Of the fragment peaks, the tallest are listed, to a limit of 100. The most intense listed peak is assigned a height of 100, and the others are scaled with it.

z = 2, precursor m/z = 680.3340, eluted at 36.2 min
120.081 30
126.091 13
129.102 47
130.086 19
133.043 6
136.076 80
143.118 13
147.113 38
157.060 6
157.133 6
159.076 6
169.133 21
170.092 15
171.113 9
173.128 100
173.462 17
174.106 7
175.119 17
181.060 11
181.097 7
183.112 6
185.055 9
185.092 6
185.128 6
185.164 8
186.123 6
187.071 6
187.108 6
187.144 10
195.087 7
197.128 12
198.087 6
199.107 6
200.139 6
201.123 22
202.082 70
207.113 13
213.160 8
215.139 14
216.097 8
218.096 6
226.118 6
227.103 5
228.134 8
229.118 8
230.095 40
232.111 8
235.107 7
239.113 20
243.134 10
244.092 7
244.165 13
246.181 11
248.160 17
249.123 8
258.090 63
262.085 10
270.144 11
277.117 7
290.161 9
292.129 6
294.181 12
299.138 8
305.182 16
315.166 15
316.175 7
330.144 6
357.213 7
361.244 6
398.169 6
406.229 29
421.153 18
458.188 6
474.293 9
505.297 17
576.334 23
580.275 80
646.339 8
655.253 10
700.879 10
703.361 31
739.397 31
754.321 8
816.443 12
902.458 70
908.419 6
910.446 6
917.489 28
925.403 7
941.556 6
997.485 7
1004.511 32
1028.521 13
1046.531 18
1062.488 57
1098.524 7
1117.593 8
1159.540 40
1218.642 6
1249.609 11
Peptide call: SLPC(cam)YYAVTGTK, 99%
Chemical formula: C61H94N14O19S
Precursor error: -0.4 ppm
Intensity explained: 44%
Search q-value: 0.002
Observed mass: 1358.653 Da
Cleavage: one end was not made by the enzyme
Order taken from the database: S1-L2
Fragment matches:
* 147.113 = y(1)+
* 248.160 = y(2)+
* 305.182 = y(3)+
* 406.229 = y(4)+
* 505.297 = y(5)+
* 576.334 = y(6)+
* 739.397 = y(7)+
* 902.458 = y(8)+
* 1062.488 = y(9)+
* 1159.540 = y(10)+
* 580.275 = y(10)++
* 201.123 = b(2)+
* 129.102 = y(1)-H2O+
* 130.086 = y(1)-NH3+
* 183.112 = b(2)-H2O+
* 173.128 = a(2)+
* 398.169 = internal YYA
* 421.153 = internal PC(cam)Y
* 655.253 = internal PC(cam)YYA
* 754.321 = internal PC(cam)YYAV
* 133.043 = imm(C(cam))
* 136.076 = imm(Y)

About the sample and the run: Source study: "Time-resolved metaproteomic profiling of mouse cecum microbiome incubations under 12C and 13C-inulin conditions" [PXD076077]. The peptides come from proteins digested with trypsin. Run on Orbitrap Fusion, fragmented with HCD.